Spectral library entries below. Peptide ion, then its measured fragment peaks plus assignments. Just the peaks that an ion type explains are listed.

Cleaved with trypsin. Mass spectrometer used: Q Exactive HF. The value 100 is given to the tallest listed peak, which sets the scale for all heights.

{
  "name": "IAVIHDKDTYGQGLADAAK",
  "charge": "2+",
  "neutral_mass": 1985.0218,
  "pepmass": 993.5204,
  "x": [110.0712, 129.1018, 130.0856, 147.1121, 157.1326, 185.1277, 218.1487, 251.1486, 253.0922, 284.1960, 289.1869, 366.1741, 369.2853, 381.1864, 397.2802, 404.2139, 475.2509, 506.3419, 534.3369, 645.3555, 649.3675, 691.3351, 699.8408, 777.4614, 786.3687, 795.3790, 830.4322, 849.4234, 851.9223, 884.9316, 892.4725, 901.4412, 984.9914, 1094.5386, 1156.5879, 1209.5801, 1337.6713, 1452.6941, 1589.7526],
  "RelativeIntensity": [33, 25, 10, 31, 18, 74, 26, 14, 28, 100, 49, 17, 13, 15, 11, 38, 43, 22, 33, 29, 34, 10, 8, 10, 10, 63, 30, 9, 26, 10, 15, 18, 20, 24, 15, 28, 30, 44, 39],
  "ann": ["Imm-H", "y1-H2O", "y1-NH3", "y1", "a2", "b2", "y2", "IH internal", "HD internal", "b3", "y3", "IHD internal", "a4", "HDK internal", "b4", "y4", "y5", "a5", "b5", "y7", "b6", "b13-NH3++", "b13++", "b7", "y15-H2O++", "y15++", "y9", "b16++", "y16++", "b17++", "b8", "y17++", "prec-NH3++", "y11", "b10", "y12", "y13", "y14", "y15"]
}
How sure: 99%

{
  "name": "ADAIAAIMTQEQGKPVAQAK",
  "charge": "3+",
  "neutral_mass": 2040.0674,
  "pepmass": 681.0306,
  "x": [101.0710, 104.0528, 129.1018, 130.0860, 147.1124, 187.0708, 218.1495, 230.1133, 256.1647, 258.1077, 343.1984, 371.1908, 417.2498, 613.3669, 642.8512, 708.3724, 764.9085, 798.4825, 800.4207, 835.9505, 1055.5818],
  "RelativeIntensity": [31, 38, 52, 17, 38, 38, 17, 16, 37, 100, 15, 15, 17, 52, 23, 29, 19, 19, 15, 28, 15],
  "ann": ["Imm-Q", "Imm-M", "y1-H2O", "y1-NH3", "y1", "b2", "y2", "a3", "AIA internal", "b3", "a4", "b4", "y4", "y6", "y12++", "y13++", "y14++", "y8", "y15++", "y16++", "y10"]
}
How sure: 99%

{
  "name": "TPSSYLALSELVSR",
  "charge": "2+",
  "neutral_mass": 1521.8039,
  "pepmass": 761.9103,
  "x": [136.0748, 157.0965, 171.1119, 175.1181, 185.0914, 199.1073, 254.1119, 262.1490, 268.1277, 272.1234, 286.1386, 355.1593, 373.1702, 435.1862, 474.3011, 508.2366, 518.2221, 536.2302, 548.2681, 619.3066, 621.3167, 631.3087, 649.3117, 690.3745, 702.3460, 711.3823, 803.4603, 874.4972, 987.5786, 1150.6414, 1237.6710, 1307.6838, 1324.7029],
  "RelativeIntensity": [18, 8, 27, 24, 6, 30, 9, 9, 12, 8, 9, 17, 11, 9, 14, 10, 11, 6, 9, 6, 9, 6, 7, 52, 6, 8, 59, 100, 72, 34, 30, 6, 38],
  "ann": ["Imm-Y", "PS-CO internal", "a2", "y1", "PS internal", "b2", "PSS-H2O internal", "y2", "b3-H2O", "PSS internal", "b3", "b4-H2O", "b4", "PSSY internal", "y4", "a5", "b5-H2O", "b5", "PSSYL internal", "PSSYLA internal", "a6", "b6-H2O", "b6", "y6", "b7-H2O", "y13++", "y7", "y8", "y9", "y10", "y11", "y12-NH3", "y12"]
}
How sure: 99%

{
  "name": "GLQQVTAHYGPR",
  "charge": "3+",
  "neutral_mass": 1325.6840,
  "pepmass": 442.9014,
  "x": [101.0708, 110.0713, 136.0753, 143.1176, 158.0922, 171.1125, 175.1184, 255.1441, 272.1708, 315.1606, 401.2038, 492.2618, 570.2867, 801.3952],
  "RelativeIntensity": [41, 60, 44, 100, 34, 36, 83, 21, 20, 22, 23, 20, 19, 37],
  "ann": ["Imm-Q", "Imm-H", "Imm-Y", "a2", "y1-NH3", "b2", "y1", "y2-NH3", "y2", "y5++", "y7++", "y4", "y10-NH3++", "y7"]
}
How sure: 99%